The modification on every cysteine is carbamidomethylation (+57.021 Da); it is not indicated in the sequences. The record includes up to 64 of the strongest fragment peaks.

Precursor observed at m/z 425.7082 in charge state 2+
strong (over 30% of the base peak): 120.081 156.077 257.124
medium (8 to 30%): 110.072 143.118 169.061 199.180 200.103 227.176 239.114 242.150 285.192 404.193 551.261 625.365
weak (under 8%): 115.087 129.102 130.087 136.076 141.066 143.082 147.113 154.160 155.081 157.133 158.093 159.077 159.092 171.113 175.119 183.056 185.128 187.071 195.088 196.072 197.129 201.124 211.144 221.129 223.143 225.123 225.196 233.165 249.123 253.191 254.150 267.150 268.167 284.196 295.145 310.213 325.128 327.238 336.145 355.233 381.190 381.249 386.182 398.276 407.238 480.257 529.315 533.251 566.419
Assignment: EGLFFTH, very high
PTMs: none
Calculated mass: 849.4021 Da
Precursor error: -0.3 ppm
Share of listed intensity explained: 64%
Bonds covered: 5 of 6
Taxon: Spodoptera frugiperda
Observed mass: 849.402 Da
Termini: one end was not made by the enzyme
Residues the ladder does not order: E1-G2
Identified fragments:
y1 +H: 156.077
y2 +T: 257.124
y3 +F: 404.193
y4 +F: 551.261
b2 +EG: 187.071
y2-H2O: 239.114
y3-H2O: 386.182
y4-H2O: 533.251
b2-H2O: 169.061
a2: 159.077
int(GL-CO): 143.118
int(GL): 171.113
int(FT-CO): 221.129
int(FT): 249.123
int(FF-CO): 267.150
int(FF): 295.145
imm(H): 110.072
imm(F): 120.081

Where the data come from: The study's record names Spodoptera frugiperda and Trichoplusia ni. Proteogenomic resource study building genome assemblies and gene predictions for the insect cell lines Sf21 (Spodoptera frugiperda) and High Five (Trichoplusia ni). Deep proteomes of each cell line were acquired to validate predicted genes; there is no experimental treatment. Sample details: strain: Sf21; material: cells; extract: tryptic peptides, high pH reversed-phase prefractionated; method: MaxQuant Andromeda peak list, HCD FTMS. The proteins had been digested by trypsin. The software merged each recognised isotope cluster into one peak at charge 1.